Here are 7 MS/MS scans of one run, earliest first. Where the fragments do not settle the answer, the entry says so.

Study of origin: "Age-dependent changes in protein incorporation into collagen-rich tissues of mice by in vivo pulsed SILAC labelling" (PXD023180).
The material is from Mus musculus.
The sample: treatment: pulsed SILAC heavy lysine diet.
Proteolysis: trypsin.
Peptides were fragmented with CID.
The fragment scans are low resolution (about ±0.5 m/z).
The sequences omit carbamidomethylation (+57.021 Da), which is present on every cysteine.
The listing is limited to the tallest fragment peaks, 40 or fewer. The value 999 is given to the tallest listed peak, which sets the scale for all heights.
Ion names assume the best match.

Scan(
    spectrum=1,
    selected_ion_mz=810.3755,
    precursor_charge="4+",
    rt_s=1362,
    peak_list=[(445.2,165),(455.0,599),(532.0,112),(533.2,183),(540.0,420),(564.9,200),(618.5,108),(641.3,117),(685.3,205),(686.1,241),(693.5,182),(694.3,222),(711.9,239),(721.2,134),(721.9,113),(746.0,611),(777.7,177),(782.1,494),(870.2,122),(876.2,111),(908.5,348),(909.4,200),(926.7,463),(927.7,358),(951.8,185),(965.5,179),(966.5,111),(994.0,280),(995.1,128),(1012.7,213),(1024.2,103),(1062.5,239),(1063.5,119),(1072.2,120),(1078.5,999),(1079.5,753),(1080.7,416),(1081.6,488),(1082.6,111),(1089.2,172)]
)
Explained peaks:
ion	m/z
y5	445.2
y7	641.3
y10	908.5
y10++	455.0
y11	965.5
y12	1078.5
y12++	540.0
y15++	693.5
y20++	870.2
y21++	926.7
y33+++	994.0
b15++	694.3
b24+++	721.2
b24-H2O++	1072.2
b23++ or b34+++	1012.7
y10 M+1	909.4
y11 M+1	966.5
y12 M+1	1079.5
Candidate: DGSP(+15.99)GGKGDRGENGSP(+15.99)GAPGAP(+15.99)GHP(+15.99)GPP(+15.99)GPVGPSGK
Estimated confidence: outside chance
Other contenders: DGSP(+15.99)GGKGDRGENGSP(+15.99)GAP(+15.99)GAPGHP(+15.99)GPP(+15.99)GPVGPSGK - outside chance; DGSP(+15.99)GGKGDRGENGSPGAP(+15.99)GAP(+15.99)GHP(+15.99)GPP(+15.99)GPVGPSGK - outside chance
The peaks do not settle the modification site.

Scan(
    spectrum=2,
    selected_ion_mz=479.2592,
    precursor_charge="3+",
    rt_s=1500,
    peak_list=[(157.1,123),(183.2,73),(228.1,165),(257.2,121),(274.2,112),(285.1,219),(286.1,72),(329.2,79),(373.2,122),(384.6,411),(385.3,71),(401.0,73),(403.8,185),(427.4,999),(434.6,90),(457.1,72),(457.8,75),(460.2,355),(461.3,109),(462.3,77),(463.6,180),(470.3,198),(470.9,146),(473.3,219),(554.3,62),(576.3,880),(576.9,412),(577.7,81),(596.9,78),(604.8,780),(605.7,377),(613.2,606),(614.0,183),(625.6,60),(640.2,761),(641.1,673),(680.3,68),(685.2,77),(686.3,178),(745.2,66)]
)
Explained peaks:
ion	m/z
y3	329.2
y4	457.1
y8++	434.6
y9++	463.6
y11++	576.3
y11+++	384.6
y12++	604.8
y12+++	403.8
y13++	640.2
y13+++	427.4
y14+++	460.2
b2	157.1
b3	228.1
b4	285.1
b12++	554.3
a4	257.2
prec-H2O+++	473.3
Candidate: GVAGPEGKP(+15.99)GLQGPR
Estimated confidence: uncertain

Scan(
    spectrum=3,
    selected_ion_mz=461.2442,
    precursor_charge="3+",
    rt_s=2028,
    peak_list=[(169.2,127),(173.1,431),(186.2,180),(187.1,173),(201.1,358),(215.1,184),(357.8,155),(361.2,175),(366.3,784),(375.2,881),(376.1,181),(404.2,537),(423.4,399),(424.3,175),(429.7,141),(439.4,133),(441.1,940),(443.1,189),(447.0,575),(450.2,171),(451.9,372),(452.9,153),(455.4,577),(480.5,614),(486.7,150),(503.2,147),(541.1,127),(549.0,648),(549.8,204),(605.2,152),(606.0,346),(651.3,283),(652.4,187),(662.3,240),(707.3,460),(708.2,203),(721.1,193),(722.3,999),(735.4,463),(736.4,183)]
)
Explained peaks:
ion	m/z
y3	375.2
y4	503.2
y6++	366.3
y8++	480.5
y9++	549.0
y10+++	404.2
b1	173.1
b5	651.3
prec-H2O+++	455.4
y3 M+1	376.1
Candidate: (+43.01)-ELHLDNNKLSR
Estimated confidence: probable

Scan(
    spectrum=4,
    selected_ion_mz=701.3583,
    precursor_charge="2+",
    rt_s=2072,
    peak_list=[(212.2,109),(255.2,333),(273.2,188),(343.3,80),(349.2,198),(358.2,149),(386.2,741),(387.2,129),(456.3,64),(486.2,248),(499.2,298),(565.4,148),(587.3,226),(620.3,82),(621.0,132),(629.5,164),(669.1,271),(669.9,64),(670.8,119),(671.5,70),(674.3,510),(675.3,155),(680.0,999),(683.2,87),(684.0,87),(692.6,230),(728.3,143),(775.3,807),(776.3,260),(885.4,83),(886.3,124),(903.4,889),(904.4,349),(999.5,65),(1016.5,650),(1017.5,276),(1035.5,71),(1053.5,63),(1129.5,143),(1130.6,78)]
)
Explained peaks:
ion	m/z
y3	349.2
y4	486.2
y5	587.3
y6	674.3
y7	775.3
y8	903.4
y9	1016.5
y10	1129.5
y10++	565.4
y11++	629.5
b2	273.2
b3	386.2
b4	499.2
b6	728.3
b9	1053.5
y8-H2O	885.4
y8-NH3	886.3
y9-NH3	999.5
y11-H2O++	620.3
b2-H2O	255.2
b9-H2O	1035.5
a3	358.2
prec-H2O++	692.6
b3 M+1	387.2
y6 M+1	675.3
y7 M+1	776.3
y8 M+1	904.4
y9 M+1	1017.5
y10 M+1	1130.6
Candidate: (+43.01)-TQILQTSTHSSR
Estimated confidence: probable

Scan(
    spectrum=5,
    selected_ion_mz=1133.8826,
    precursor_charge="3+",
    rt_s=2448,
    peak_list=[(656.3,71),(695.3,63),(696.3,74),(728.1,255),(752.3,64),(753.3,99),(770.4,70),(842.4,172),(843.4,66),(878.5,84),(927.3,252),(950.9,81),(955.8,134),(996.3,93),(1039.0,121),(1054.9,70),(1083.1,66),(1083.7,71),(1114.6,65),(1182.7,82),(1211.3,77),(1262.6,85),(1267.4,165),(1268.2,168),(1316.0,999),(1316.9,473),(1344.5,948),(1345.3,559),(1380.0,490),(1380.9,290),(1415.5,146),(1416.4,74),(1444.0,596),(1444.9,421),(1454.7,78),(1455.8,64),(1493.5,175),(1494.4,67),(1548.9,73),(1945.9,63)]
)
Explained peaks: -
Candidate: no peptide assigned

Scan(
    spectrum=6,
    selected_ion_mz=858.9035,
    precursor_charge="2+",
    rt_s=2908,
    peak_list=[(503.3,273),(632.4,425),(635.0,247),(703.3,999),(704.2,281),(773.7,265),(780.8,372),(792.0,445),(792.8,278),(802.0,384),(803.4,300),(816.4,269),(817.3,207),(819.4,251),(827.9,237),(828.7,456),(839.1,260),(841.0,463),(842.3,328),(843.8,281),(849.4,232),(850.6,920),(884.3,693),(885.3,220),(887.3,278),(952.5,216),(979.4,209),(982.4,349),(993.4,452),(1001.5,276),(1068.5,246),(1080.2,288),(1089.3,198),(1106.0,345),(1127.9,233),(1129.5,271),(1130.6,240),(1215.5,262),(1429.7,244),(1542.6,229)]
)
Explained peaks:
ion	m/z
y4	503.3
y5	632.4
y6	703.3
y7	816.4
y8	887.3
y9	1001.5
y10	1129.5
b14	1542.6
b10-NH3	1068.5
y6 M+1	704.2
y10 M+1	1130.6
Candidate: QCAN(+0.98)LQNAIAEAEQR
Estimated confidence: uncertain
Other contenders: QCANLQ(+0.98)NAIAEAEQR - uncertain; Q(+0.98)CANLQNAIAEAEQR - outside chance
The peaks do not settle the modification site.

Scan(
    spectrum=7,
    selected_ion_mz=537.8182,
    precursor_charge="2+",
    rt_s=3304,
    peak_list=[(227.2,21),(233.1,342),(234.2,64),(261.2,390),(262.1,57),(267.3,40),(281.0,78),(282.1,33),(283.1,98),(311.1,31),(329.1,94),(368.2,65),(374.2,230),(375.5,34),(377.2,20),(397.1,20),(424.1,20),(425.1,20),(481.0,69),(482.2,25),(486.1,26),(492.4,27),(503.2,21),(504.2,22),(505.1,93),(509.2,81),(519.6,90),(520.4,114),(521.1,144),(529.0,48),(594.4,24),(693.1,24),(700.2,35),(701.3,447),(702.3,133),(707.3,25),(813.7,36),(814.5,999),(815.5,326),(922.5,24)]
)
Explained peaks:
ion	m/z
y3	267.3
y4	368.2
y7	701.3
y8	814.5
b2	261.2
b3	374.2
b5	594.4
b6	707.3
b9	922.5
a2	233.1
a4	509.2
y7 M+1	702.3
y8 M+1	815.5
Candidate: FLLYGLTGGK(+6.02)
Estimated confidence: secure